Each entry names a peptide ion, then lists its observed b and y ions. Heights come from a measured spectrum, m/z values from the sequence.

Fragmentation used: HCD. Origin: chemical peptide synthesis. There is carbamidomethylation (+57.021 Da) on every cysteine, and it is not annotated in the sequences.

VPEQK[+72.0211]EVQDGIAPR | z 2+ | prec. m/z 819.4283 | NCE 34
175.119 = 27 = y1
197.128 = 22 = b2
272.172 = 44 = y2
326.171 = 17 = b3
343.209 = 34 = y3
454.230 = 14 = b4
456.293 = 3 = y4
513.314 = 99 = y5
628.341 = 30 = y6
648.328 = 17 = b11(2+)
654.346 = 10 = b5
656.846 = 7 = y11(2+)
756.400 = 68 = y7
769.894 = 58 = y13(2+)
783.388 = 26 = b6
855.468 = 67 = y8
882.457 = 6 = b7
984.511 = 100 = y9
1125.542 = 5 = b9
1182.564 = 14 = b10
1184.627 = 82 = y10
1295.648 = 39 = b11
1312.686 = 37 = y11
1441.728 = 50 = y12
1538.781 = 10 = y13

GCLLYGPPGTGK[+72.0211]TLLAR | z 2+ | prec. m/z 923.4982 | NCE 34
175.119 = 25 = y1
246.156 = 9 = y2
359.240 = 10 = y3
472.324 = 3 = y4
543.319 = 18 = y10(2+)
573.372 = 9 = y5
591.846 = 69 = y11(2+)
664.312 = 2 = b6
773.488 = 2 = y6
830.509 = 13 = y7
931.557 = 5 = y8
988.579 = 13 = y9
1085.631 = 40 = y10
1182.684 = 82 = y11
1239.706 = 100 = y12
1402.769 = 48 = y13

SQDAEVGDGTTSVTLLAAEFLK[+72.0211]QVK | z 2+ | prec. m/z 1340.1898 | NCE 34
147.113 = 10 = y1
216.098 = 56 = b2
246.181 = 9 = y2
331.125 = 100 = b3
374.240 = 38 = y3
402.162 = 39 = b4
531.205 = 56 = b5
574.356 = 82 = y4
630.273 = 12 = b6
687.440 = 49 = y5
834.508 = 48 = y6
963.551 = 36 = y7
1034.588 = 60 = y8
1105.625 = 94 = y9
1218.709 = 55 = y10
1331.793 = 31 = y11
1432.841 = 54 = y12
1531.909 = 19 = y13
1618.941 = 14 = y14
1719.989 = 17 = y15
1878.058 = 14 = y17
1993.085 = 10 = y18

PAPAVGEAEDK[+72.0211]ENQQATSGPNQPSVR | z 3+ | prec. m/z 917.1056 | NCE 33
169.097 = 24 = b2
175.119 = 31 = y1
337.187 = 26 = b4
436.255 = 18 = b5
458.272 = 100 = y4
493.277 = 8 = b6
586.331 = 13 = y5
622.320 = 20 = b7
693.357 = 12 = b8
797.426 = 32 = y7
822.399 = 9 = b9
854.448 = 58 = y8
937.426 = 15 = b10
941.480 = 51 = y9
1042.528 = 57 = y10
1113.565 = 42 = y11
1137.542 = 9 = b11
1241.623 = 18 = y12
1266.585 = 13 = b12

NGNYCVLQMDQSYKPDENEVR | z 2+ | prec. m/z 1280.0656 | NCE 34
175.119 = 22 = y1
274.187 = 21 = y2
286.115 = 18 = b3
449.178 = 16 = b4
517.273 = 8 = y4
609.209 = 7 = b5
646.315 = 43 = y5
708.277 = 12 = b6
858.395 = 100 = y7
986.490 = 21 = y8
1149.553 = 10 = y9
1236.585 = 16 = y10
1364.644 = 19 = y11
1479.671 = 15 = y12
1610.712 = 27 = y13
1738.770 = 13 = y14
1851.854 = 14 = y15

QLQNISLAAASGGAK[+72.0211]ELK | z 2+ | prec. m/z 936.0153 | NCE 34
147.113 = 14 = y1
242.150 = 26 = b2
260.197 = 11 = y2
370.208 = 26 = b3
389.239 = 12 = y3
484.251 = 18 = b4
589.356 = 30 = y4
597.336 = 5 = b5
660.393 = 11 = y5
684.367 = 3 = b6
717.414 = 16 = y6
774.436 = 34 = y7
861.468 = 51 = y8
868.489 = 3 = b8
932.505 = 41 = y9
1003.542 = 59 = y10
1074.579 = 74 = y11
1187.663 = 29 = y12
1274.695 = 100 = y13
1282.675 = 3 = b14
1387.779 = 14 = y14
1501.822 = 16 = y15
1629.881 = 4 = y16